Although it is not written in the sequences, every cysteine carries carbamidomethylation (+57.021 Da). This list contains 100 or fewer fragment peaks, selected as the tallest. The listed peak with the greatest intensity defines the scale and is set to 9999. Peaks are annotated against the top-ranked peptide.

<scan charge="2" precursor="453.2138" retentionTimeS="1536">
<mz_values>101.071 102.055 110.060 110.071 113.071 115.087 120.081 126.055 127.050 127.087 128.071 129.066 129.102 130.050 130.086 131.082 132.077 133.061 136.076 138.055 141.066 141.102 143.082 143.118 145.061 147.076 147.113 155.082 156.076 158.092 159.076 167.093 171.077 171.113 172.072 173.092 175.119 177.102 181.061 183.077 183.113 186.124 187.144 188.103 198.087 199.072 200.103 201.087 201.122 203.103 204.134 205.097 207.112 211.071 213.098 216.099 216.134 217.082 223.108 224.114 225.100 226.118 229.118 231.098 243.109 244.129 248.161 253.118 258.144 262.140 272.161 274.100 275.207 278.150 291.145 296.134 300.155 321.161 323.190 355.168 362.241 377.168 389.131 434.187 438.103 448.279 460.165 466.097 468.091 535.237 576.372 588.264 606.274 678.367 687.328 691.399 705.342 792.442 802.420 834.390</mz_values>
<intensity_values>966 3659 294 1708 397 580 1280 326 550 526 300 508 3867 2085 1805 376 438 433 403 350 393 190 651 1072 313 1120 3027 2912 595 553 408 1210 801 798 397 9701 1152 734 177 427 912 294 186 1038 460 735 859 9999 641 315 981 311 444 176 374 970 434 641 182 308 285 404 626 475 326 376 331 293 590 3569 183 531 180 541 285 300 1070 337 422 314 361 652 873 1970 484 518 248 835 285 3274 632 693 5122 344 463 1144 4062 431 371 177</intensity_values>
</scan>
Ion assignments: y1 +K (147.113), y2 +D (262.140), y3 +D (377.168), y4 +G (434.187), y5 +T (535.237), y6 +A (606.274), y7 +V (705.342), y8 +E (834.390), b2 +AE (201.087), b3 +V (300.155), y1-H2O (129.102), y1-NH3 (130.086), y2-H2O (244.129), y6-H2O (588.264), y7-H2O (687.328), b2-H2O (183.077), a2 (173.092), a3 (272.161), int. TG-CO (131.082), int. TG-H2O (141.066), int. VA-CO (143.118), int. TG (159.076), int. VA (171.113), int. EV-CO (201.122), int. EV (229.118), int. TGDD (389.131), immonium E (102.055)
Best match: AEVATGDDK
Posterior probability: 99%
Precursor mass error: -0.8 ppm | Share of listed intensity explained: 58% | Bond coverage: 8 of 8 | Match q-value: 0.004 | Neutral mass: 904.413 Da | Peptide ends: one end was not made by the enzyme

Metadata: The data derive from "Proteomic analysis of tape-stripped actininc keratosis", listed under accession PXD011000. Sample species: Homo sapiens. Experimental condition: material: skin stratum corneum (tape strip); clinical group: actinic keratosis lesion. Enzyme: trypsin. The fragmentation method was HCD, and the measurements were made on Q Exactive.